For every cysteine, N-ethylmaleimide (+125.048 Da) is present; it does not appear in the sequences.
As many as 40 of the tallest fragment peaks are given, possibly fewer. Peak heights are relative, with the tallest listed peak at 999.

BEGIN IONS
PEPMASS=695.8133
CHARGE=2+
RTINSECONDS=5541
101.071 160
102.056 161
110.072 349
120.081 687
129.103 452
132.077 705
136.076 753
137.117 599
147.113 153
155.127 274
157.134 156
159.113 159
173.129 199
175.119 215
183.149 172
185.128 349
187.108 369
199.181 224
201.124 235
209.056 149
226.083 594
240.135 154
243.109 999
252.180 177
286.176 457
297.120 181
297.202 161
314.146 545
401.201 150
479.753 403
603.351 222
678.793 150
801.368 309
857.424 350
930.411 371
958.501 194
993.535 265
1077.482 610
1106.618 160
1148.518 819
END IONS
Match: NQAFECFEAAK(+8.01) 0.99
Formula: C55[13C]6H87N13[15N]2O20S; Monoisotopic mass: 1389.6115 Da; Mass error: +0.4 ppm; Explained intensity: 47%; Cleavages seen: 6 of 10
Assigned peaks: 243.109 is b2; 1148.518 is y9; 120.081 is imm. F; 1077.482 is y8; 137.117 is y1-H2O; 226.083 is b2-NH3; 314.146 is b3; 930.411 is y7; 801.368 is y6; 155.127 is y1; 297.120 is b3-NH3; 297.202 is y3; 102.056 is imm. E; 101.071 is imm. Q

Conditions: Sample origin: Drosophila melanogaster. Recorded for this sample: strain: S2R+; material: cells; silac mix: Hakai knockdown (heavy) vs lacZ control knockdown (light), forward. Proteins were digested with trypsin. For these measurements the instrument was Q Exactive Plus and fragmentation was done by HCD.